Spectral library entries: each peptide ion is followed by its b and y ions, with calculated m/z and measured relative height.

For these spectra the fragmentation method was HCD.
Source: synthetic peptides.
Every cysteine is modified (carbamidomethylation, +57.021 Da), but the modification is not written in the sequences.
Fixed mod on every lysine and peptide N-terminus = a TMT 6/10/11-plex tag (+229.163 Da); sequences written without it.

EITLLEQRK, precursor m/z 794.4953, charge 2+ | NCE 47
- 359.213|1.000 = b1
- 376.276|0.550 = y1
- 472.297|0.310 = b2
- 532.377|0.030 = y2
- 573.345|0.510 = b3
- 660.435|0.170 = y3
- 686.429|0.280 = b4
- 789.478|0.030 = y4
- 799.513|0.150 = b5
- 902.562|0.040 = y5
- 928.555|0.080 = b6
- 1015.646|0.050 = y6
- 1116.694|0.040 = y7
- 1229.778|0.040 = y8

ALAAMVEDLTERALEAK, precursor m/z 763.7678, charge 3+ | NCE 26
- 301.207|0.090 = b1
- 376.276|0.110 = y1
- 414.291|0.090 = b2
- 447.313|0.270 = y2
- 458.793|0.220 = y6++
- 485.328|0.070 = b3
- 523.314|0.020 = y7++
- 556.366|0.040 = b4
- 573.838|0.020 = y8++
- 576.355|0.090 = y3
- 630.380|1.000 = y9++
- 687.406|0.050 = b5
- 687.893|0.220 = y10++
- 689.440|0.030 = y4
- 752.414|0.050 = y11++
- 760.477|0.100 = y5
- 765.413|0.140 = b12++
- 786.474|0.040 = b6
- 800.932|0.040 = b13++
- 801.949|0.040 = y12++
- 857.474|0.050 = b14++
- 867.469|0.090 = y13++
- 902.987|0.150 = y14++
- 915.517|0.100 = b7
- 921.995|0.400 = b15++
- 938.506|0.180 = y15++
- 957.514|0.080 = b16++
- 995.048|0.130 = y16++
- 1030.544|0.440 = b8
- 1143.628|0.040 = b9
- 1373.718|0.040 = b11

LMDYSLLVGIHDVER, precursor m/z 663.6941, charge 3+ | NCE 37
- 175.119|0.370 = y1
- 304.162|0.050 = y2
- 328.162|0.370 = y5++
- 343.254|0.230 = b1
- 403.230|0.320 = y3
- 413.214|0.150 = y7++
- 462.749|0.150 = y8++
- 474.295|0.060 = b2
- 518.257|0.290 = y4
- 589.322|0.480 = b3
- 655.316|0.450 = y5
- 752.385|0.290 = b4
- 768.400|0.130 = y6
- 825.421|1.000 = y7
- 839.417|0.940 = b5
- 924.490|0.750 = y8
- 952.501|0.760 = b6
- 1037.574|0.220 = y9
- 1065.585|0.300 = b7
- 1164.654|0.040 = b8
- 1221.675|0.080 = b9

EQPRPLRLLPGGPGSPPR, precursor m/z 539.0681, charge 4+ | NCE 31
- 175.119|0.310 = y1
- 185.116|0.020 = y3++
- 228.632|0.010 = y4++
- 272.172|0.040 = y2
- 305.669|0.390 = y6++
- 334.180|0.070 = y7++
- 359.213|0.230 = b1
- 369.224|0.260 = y3
- 369.559|0.150 = b7+++
- 370.716|0.300 = b4++
- 407.254|0.050 = b8+++
- 411.217|0.310 = y9++
- 444.949|0.150 = b9+++
- 456.257|0.130 = y4
- 467.759|0.020 = y10++
- 477.300|0.030 = b10+++
- 487.271|0.200 = b2
- 496.307|0.100 = b11+++
- 513.278|0.270 = y5
- 515.314|0.210 = b12+++
- 547.665|0.020 = b13+++
- 553.835|0.030 = b7++
- 556.334|0.080 = y16+++
- 566.672|0.190 = b14+++
- 595.683|1.000 = b15+++
- 599.020|0.350 = y17+++
- 610.331|0.240 = y6
- 628.034|0.120 = b16+++
- 660.384|0.060 = b17+++
- 707.420|0.560 = y14++
- 724.374|0.190 = y8
- 772.467|0.030 = b12++
- 821.426|0.410 = y9
- 893.020|0.080 = b15++
- 934.510|0.040 = y10

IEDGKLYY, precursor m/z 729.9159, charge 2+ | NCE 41
- 182.081|0.020 = y1
- 343.254|0.430 = b1
- 345.145|0.020 = y2
- 472.297|0.380 = b2
- 501.305|0.230 = b5++
- 557.847|0.120 = b6++
- 587.324|1.000 = b3
- 639.379|0.050 = b7++
- 644.345|0.180 = b4
- 815.486|0.090 = y4
- 872.508|0.290 = y5
- 987.535|0.060 = y6
- 1116.578|0.090 = y7

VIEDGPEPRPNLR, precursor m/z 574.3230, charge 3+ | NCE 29
- 175.119|0.020 = y1
- 329.239|0.020 = b1
- 376.730|0.270 = y6++
- 442.323|0.020 = b2
- 489.778|0.010 = y8++
- 499.299|0.010 = y4
- 518.288|1.000 = y9++
- 571.365|0.030 = b3
- 575.802|0.040 = y10++
- 686.392|0.410 = b4
- 696.865|0.030 = y12++
- 717.383|0.010 = b11++
- 743.414|0.040 = b5
- 773.925|0.020 = b12++
- 969.509|0.070 = b7

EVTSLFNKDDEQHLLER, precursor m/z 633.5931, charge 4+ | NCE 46
- 175.119|0.810 = y1
- 304.162|0.170 = y2
- 334.198|0.150 = y5++
- 359.213|0.910 = b1
- 417.246|0.540 = y3
- 458.281|0.580 = b2
- 530.330|0.800 = y4
- 559.329|0.620 = b3
- 646.361|1.000 = b4
- 667.389|0.360 = y5
- 689.411|0.030 = b8++
- 746.924|0.080 = b9++
- 756.404|0.030 = y10++
- 759.445|0.330 = b5
- 795.447|0.110 = y6
- 804.438|0.260 = b10++
- 813.426|0.050 = y11++
- 868.959|0.050 = b11++
- 886.960|0.040 = y12++
- 906.513|0.120 = b6
- 924.490|0.140 = y7
- 932.988|0.020 = b12++
- 1020.556|0.030 = b7
- 1039.517|0.090 = y8
- 1154.544|0.050 = y9

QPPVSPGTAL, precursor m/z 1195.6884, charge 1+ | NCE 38
- 203.139|0.020 = y2
- 304.187|0.020 = y3
- 358.229|1.000 = b1
- 455.282|0.200 = b2
- 458.261|0.340 = y5
- 545.293|0.120 = y6
- 552.334|0.030 = b3
- 651.403|0.120 = b4
- 738.435|0.090 = b5
- 741.414|0.040 = y8
- 838.467|0.420 = y9

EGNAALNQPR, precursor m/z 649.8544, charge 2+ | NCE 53
- 175.119|0.430 = y1
- 272.172|0.420 = y2
- 359.213|0.300 = b1
- 400.230|0.070 = y3
- 416.234|0.180 = b2
- 514.273|0.070 = y4
- 530.277|0.850 = b3
- 601.314|1.000 = b4
- 627.357|0.080 = y5
- 672.351|0.690 = b5
- 698.394|0.040 = y6
- 769.432|0.030 = y7
- 785.435|0.100 = b6
- 899.478|0.040 = b7
- 940.496|0.050 = y9

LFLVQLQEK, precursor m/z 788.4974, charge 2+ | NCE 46
- 343.254|0.910 = b1
- 376.276|0.290 = y1
- 490.323|1.000 = b2
- 505.318|0.180 = y2
- 603.407|0.640 = b3
- 633.377|0.140 = y3
- 702.475|0.240 = b4
- 746.461|0.110 = y4
- 830.534|0.170 = b5
- 874.520|0.050 = y5
- 943.618|0.020 = b6
- 973.588|0.040 = y6
- 1071.676|0.010 = b7
- 1086.672|0.010 = y7